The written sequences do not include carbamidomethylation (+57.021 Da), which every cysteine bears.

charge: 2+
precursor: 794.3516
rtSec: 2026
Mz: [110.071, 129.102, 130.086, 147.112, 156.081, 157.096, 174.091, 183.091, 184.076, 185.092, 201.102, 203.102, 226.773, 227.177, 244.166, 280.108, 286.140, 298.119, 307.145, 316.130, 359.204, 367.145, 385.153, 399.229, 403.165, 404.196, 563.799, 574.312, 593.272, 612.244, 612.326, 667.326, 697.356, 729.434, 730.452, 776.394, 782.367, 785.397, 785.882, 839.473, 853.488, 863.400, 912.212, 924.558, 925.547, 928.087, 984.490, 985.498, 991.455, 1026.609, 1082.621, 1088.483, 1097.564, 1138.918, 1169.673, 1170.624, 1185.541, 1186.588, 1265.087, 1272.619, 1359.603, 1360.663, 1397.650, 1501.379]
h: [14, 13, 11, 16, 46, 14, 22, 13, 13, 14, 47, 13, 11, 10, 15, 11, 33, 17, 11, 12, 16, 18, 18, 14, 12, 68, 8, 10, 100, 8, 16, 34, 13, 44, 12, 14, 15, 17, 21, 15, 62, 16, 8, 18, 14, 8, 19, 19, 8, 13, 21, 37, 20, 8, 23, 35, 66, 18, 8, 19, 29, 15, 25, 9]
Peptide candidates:
* (ac)-WSSPPQCEGLPCK (high, 99%)
Chemical formula: C68H102N18O22S2 | Calculated monoisotopic mass: 1586.6857 Da | Explained intensity: 35% | Species: Homo sapiens | Neutral mass: 1586.689 Da | Order taken from the database: P5-E8, G9-L10
Fragment ions: [(129.10, "y1-H2O"), (130.09, "y1-NH3"), (147.11, "y1"), (201.10, "a1"), (298.12, "b2-H2O"), (307.15, "y2"), (316.13, "b2"), (385.15, "b3-H2O"), (403.17, "b3"), (404.20, "y3"), (574.31, "y5"), (593.27, "y10++"), (612.24, "int(PPQCE)"), (1088.48, "y9"), (1185.54, "y10"), (1359.60, "y12")]

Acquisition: In terms of species, the sample is from Homo sapiens. Digest: trypsin. Fragmentation technique: HCD.